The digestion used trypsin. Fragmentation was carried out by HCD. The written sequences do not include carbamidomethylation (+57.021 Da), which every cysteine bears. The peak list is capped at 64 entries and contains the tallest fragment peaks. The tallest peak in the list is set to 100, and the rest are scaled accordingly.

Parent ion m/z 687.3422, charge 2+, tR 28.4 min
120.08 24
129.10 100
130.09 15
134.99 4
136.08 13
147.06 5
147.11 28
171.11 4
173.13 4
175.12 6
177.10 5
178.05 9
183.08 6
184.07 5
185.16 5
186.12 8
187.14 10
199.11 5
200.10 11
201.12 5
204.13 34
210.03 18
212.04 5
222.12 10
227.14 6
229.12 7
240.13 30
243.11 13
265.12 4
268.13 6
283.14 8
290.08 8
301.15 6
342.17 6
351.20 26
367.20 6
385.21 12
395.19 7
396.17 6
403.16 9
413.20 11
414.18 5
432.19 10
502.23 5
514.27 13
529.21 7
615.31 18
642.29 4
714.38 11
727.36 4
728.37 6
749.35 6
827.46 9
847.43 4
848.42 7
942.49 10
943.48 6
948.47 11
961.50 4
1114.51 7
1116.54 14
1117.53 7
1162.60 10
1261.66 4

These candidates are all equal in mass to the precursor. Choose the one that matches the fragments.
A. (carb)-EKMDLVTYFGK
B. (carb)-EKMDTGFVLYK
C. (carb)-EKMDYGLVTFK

(A)

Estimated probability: 99%
Interpreted peaks: 129.10 = y1-H2O; 204.13 = y2; 147.11 = y1; 351.20 = y3; 120.08 = immonium F; 615.31 = y5; 130.09 = y1-NH3; 514.27 = y4; 136.08 = immonium Y; 714.38 = y6; 942.49 = y8; 432.19 = b3; 827.46 = y7; 283.14 = b2-H2O; 186.12 = y2-H2O; 529.21 = b4-H2O; 301.15 = b2; 414.18 = b3-H2O; 642.29 = b5-H2O